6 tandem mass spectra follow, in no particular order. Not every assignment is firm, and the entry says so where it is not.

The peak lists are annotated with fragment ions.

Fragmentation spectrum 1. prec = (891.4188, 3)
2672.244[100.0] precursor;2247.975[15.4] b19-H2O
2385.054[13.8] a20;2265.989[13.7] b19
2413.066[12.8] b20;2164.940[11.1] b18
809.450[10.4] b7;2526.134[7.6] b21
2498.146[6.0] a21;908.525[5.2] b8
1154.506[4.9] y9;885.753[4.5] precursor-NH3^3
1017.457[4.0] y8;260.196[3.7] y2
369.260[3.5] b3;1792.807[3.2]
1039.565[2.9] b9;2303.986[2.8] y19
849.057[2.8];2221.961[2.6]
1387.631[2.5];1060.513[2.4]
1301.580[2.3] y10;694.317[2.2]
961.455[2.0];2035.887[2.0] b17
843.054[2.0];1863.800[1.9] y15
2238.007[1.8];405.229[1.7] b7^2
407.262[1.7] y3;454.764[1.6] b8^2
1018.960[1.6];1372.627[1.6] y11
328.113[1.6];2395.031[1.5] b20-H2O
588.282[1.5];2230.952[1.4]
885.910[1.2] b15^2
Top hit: LVRPEVDVMC[+57.0215]TAFHDNEETFLK with a sodium ion in place of a proton (+21.982 Da); the site is not settled
Match confidence: 90%

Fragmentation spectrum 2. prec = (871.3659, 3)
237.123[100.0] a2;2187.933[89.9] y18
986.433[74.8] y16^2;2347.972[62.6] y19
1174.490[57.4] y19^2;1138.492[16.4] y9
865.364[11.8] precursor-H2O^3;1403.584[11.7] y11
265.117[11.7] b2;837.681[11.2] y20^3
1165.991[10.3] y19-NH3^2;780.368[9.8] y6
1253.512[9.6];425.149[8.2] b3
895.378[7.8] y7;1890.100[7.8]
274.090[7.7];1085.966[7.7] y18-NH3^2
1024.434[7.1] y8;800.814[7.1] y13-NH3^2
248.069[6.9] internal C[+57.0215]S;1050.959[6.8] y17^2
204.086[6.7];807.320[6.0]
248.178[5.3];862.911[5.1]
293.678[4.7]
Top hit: TYC[+57.0215]SEPEKVDKDNEDFQESNR, carrying a sodium ion in place of a proton (+21.982 Da) at an undetermined site
Match confidence: 40%

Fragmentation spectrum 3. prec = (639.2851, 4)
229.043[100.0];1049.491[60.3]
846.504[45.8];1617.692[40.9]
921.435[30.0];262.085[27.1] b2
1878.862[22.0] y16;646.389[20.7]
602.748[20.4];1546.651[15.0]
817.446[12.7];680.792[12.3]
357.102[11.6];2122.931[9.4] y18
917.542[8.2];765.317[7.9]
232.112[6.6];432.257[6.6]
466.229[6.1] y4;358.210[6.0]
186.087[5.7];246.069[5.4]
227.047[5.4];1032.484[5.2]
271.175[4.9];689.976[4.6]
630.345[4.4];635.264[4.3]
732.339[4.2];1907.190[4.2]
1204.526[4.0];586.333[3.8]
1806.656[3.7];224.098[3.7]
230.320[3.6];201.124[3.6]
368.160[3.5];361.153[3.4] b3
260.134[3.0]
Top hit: TC[+57.0215]VADESAENC[+57.0215]DKSLH[+57.0215]TLFGDK
Match confidence: 15%
Could also be: TC[+57.0215]VADESAENC[+57.0215]DK[+57.0215]SLHTLFGDK, probability 10%; TC[+57.0215]VADESAE[+57.0215]NC[+57.0215]DKSLHTLFGDK, probability 5%
Same sequence; the site is what is uncertain.

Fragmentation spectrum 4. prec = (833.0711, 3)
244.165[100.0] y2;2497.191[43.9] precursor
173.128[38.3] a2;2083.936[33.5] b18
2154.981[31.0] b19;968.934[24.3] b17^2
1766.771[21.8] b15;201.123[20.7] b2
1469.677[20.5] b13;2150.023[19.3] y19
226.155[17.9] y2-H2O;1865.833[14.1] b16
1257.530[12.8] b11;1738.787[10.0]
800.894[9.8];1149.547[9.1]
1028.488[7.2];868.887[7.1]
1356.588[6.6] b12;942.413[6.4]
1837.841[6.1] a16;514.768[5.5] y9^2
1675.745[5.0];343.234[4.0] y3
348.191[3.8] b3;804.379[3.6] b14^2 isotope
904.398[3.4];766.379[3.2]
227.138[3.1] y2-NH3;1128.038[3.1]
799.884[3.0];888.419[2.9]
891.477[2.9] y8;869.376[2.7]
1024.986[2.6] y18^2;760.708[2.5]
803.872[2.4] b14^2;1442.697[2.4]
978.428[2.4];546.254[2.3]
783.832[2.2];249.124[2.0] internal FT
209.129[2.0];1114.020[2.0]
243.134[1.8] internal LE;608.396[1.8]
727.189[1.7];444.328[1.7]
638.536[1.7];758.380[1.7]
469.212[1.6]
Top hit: SLFTDLEAENDVLHC[+57.0215]VAFAVPK, carrying a sodium ion in place of a proton (+21.982 Da) at an undetermined site
Match confidence: 90%

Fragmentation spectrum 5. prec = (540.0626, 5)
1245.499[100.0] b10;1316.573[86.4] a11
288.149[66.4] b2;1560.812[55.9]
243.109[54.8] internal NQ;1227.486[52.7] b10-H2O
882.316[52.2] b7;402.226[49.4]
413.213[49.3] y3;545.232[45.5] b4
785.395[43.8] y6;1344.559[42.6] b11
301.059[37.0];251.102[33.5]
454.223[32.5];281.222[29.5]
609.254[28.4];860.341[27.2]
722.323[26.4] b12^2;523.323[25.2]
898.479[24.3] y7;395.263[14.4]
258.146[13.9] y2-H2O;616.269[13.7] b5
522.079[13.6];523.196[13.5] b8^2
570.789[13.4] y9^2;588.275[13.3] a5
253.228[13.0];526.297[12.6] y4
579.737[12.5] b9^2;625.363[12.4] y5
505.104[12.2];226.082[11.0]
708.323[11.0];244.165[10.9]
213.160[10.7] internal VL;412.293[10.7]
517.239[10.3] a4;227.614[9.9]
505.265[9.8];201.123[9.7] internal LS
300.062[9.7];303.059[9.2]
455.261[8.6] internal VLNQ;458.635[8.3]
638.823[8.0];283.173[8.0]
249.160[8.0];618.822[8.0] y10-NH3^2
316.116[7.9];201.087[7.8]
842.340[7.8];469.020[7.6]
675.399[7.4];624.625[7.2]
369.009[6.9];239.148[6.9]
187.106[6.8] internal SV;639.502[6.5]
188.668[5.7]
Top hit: RMPC[+57.0215]AEDYLSVVLNQLC[+57.0215]VLHEK + a sodium ion in place of a proton (+21.982 Da) (site open)
Match confidence: 90%

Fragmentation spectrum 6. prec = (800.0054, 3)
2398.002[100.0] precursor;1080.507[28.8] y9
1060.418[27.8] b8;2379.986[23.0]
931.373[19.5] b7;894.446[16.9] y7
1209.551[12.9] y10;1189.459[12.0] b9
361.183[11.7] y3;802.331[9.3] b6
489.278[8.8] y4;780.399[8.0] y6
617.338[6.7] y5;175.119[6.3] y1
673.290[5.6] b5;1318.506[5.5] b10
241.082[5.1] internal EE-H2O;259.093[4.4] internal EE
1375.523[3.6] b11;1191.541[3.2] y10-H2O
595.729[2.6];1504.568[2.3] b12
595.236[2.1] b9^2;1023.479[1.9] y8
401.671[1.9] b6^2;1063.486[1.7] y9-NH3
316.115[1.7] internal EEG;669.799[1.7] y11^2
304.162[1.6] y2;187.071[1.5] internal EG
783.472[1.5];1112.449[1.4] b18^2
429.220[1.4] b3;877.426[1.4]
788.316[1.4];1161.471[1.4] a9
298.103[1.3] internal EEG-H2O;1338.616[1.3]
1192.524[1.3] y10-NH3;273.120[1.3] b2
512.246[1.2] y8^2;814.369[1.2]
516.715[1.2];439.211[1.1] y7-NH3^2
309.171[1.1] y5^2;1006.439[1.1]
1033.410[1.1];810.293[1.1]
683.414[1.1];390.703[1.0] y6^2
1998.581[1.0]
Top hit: [+57.0215]-SQREDEEEEEGENYQKGER
Match confidence: 75%

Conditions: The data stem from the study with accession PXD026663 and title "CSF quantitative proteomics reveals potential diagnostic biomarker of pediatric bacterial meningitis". The biological source of the sample is Homo sapiens. Enzyme: trypsin. Data acquired on Q Exactive. Note that fragments of known charge are reported as if singly charged.